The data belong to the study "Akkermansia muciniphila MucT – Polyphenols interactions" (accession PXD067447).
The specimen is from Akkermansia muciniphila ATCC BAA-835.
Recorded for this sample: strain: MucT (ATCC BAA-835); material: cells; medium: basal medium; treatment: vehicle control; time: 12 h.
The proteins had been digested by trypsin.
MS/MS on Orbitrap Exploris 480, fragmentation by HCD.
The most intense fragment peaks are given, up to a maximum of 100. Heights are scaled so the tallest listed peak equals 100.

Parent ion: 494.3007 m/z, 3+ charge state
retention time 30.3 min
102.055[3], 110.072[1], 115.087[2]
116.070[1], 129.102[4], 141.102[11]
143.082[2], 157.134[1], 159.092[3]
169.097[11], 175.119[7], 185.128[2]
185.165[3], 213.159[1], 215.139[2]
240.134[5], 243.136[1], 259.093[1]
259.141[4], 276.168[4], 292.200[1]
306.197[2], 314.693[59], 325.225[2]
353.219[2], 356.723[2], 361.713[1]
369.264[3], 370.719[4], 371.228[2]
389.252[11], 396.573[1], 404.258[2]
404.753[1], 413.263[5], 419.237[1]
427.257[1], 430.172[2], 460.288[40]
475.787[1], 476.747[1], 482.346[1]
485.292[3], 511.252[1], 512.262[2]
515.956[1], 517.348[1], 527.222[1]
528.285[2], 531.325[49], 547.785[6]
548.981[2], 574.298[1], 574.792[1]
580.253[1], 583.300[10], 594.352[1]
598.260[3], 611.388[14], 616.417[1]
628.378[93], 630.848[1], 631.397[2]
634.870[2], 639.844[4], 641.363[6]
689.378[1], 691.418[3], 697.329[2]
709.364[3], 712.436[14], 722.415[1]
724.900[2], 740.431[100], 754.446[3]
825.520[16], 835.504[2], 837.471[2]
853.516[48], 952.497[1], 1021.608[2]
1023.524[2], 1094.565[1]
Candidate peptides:
1) VLRIEELPAAITR (prob. 99%)
PTMs: none
Error: +2.0 ppm
Share of listed intensity explained: 84%
Bonds covered: 12 of 12
Source protein: Acetolactate synthase (Amuc_1650, B2UM25)
Order taken from the database: none
Marked peaks: 102.055 is Imm-E, 115.087 is int AA-CO, 141.102 is int PA-CO, 143.082 is int AA, 157.134 is int AI-CO, 169.097 is int PA, 175.119 is y_1, 185.128 is int AI, 185.165 is a_2, 213.159 is b_2, 215.139 is int IT, 240.134 is int PAA, 243.136 is int IE, 259.093 is int EE, 259.141 is y_2-NH3, 276.168 is y_2, 306.197 is b_5^2+, 314.693 is y_6^2+, 353.219 is int LPAA, 361.713 is b_6-H2O^2+, 369.264 is b_3, 370.719 is b_6^2+, 389.252 is y_3, 427.257 is b_7^2+, 460.288 is y_4, 475.787 is b_8^2+, 482.346 is b_4, 531.325 is y_5, 611.388 is b_5, 628.378 is y_6, 634.870 is y_11^2+, 691.418 is y_12^2+, 712.436 is a_6, 722.415 is b_6-H2O, 740.431 is b_6, 825.520 is a_7, 835.504 is b_7-H2O, 853.516 is b_7, 1021.608 is b_9
Looks chimeric with: QDWPAVIAAADKYRENK [z=4] - 430.172 is b_3, 527.222 is b_4, 598.260 is b_5, 697.329 is b_6, 709.364 is y_5, 1023.524 is b_10, 1094.565 is y_9